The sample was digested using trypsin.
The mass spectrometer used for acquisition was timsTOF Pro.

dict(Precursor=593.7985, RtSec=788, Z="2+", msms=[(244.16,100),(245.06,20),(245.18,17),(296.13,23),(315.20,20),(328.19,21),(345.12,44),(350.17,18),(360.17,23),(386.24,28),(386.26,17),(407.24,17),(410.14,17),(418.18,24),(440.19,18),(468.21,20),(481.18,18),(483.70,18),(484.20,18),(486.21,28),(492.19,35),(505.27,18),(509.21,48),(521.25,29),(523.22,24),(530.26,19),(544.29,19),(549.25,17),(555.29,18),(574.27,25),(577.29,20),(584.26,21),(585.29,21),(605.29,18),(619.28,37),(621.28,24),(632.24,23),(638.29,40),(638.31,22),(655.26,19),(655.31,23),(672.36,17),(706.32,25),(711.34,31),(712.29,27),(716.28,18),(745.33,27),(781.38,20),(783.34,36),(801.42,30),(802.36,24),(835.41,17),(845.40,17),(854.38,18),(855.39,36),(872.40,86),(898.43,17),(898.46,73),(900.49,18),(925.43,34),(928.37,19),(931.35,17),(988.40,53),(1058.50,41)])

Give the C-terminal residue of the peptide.
The residue is lysine (K).

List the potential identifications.
KC(+57.02)TTFYAAPK
Match probability: 0.99

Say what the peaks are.
244.16: y2; 872.40: b7; 898.46: y8; 1058.50: y9; 638.29: b5; 783.34: b6-H2O; 925.43: b8-H2O; 521.25: y9-NH3 2+; 386.24: y4; 621.28: b5-NH3; 585.29: prec-NH3 2+; 315.20: y3; 350.17: int TTF; 854.38: b7-H2O